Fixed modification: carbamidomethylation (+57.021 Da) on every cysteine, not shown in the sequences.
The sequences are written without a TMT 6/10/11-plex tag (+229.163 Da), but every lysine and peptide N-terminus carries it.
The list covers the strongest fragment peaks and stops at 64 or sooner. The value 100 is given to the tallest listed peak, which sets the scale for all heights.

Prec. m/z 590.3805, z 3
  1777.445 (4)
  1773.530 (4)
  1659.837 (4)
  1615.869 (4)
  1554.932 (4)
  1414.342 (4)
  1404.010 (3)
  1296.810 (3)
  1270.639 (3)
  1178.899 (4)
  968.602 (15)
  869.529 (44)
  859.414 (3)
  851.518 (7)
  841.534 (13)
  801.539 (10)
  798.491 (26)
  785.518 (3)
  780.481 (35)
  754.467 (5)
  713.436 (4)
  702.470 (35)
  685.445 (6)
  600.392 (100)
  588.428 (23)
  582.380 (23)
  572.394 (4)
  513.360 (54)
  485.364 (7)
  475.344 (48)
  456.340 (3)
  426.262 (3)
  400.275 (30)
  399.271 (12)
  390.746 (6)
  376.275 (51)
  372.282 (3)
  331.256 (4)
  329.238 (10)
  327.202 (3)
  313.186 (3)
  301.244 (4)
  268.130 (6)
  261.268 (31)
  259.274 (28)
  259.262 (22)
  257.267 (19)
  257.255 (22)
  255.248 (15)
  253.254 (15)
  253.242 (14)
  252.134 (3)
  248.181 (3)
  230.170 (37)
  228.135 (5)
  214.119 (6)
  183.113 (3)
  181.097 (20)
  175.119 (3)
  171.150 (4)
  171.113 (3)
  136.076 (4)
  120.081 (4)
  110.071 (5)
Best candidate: VAISPTAVVNLVK (confident, 99%)
Formula: C76[13C]8H147N17[15N]2O21; Calculated mass: 1768.1228 Da; Error: -1.8 ppm; Explained intensity: 66%; Cleavages seen: 11 of 12; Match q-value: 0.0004; Protein's organism: Mytilus galloprovincialis
Peak annotations:
  1777.445 (4) = n/a
  1773.530 (4) = n/a
  1659.837 (4) = n/a
  1615.869 (4) = n/a
  1554.932 (4) = n/a
  1414.342 (4) = n/a
  1404.010 (3) = n/a
  1296.810 (3) = n/a
  1270.639 (3) = n/a
  1178.899 (4) = n/a
  968.602 (15) = b8
  869.529 (44) = b7
  859.414 (3) = n/a
  851.518 (7) = b7-H2O
  841.534 (13) = a7
  801.539 (10) = y5
  798.491 (26) = b6
  785.518 (3) = n/a
  780.481 (35) = b6-H2O
  754.467 (5) = n/a
  713.436 (4) = n/a
  702.470 (35) = y4
  685.445 (6) = n/a
  600.392 (100) = b4
  588.428 (23) = y3
  582.380 (23) = b4-H2O
  572.394 (4) = a4
  513.360 (54) = b3
  485.364 (7) = a3
  475.344 (48) = y2
  456.340 (3) = n/a
  426.262 (3) = n/a
  400.275 (30) = b2
  399.271 (12) = n/a
  390.746 (6) = n/a
  376.275 (51) = y1
  372.282 (3) = a2
  331.256 (4) = n/a
  329.238 (10) = b1
  327.202 (3) = VNL internal
  313.186 (3) = VVN internal
  301.244 (4) = a1
  268.130 (6) = n/a
  261.268 (31) = n/a
  259.274 (28) = n/a
  259.262 (22) = n/a
  257.267 (19) = n/a
  257.255 (22) = n/a
  255.248 (15) = n/a
  253.254 (15) = n/a
  253.242 (14) = n/a
  252.134 (3) = n/a
  248.181 (3) = n/a
  230.170 (37) = intact tag
  228.135 (5) = NL internal
  214.119 (6) = VN internal
  183.113 (3) = n/a
  181.097 (20) = n/a
  175.119 (3) = n/a
  171.150 (4) = n/a
  171.113 (3) = AV internal
  136.076 (4) = n/a
  120.081 (4) = n/a
  110.071 (5) = n/a

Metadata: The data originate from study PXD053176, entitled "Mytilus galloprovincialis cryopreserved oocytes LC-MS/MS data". The specimen is from Mytilus galloprovincialis. Recorded for this sample: material: oocytes; multiplexed conditions: seawater control, DMSO 1.5 M, ethylene glycol 1.5 M, each cryoprotectant with flash freezing or monitored slow freezing; fraction: 8. The protein sample was treated with trypsin for digestion. The spectra were recorded on LTQ Orbitrap Elite.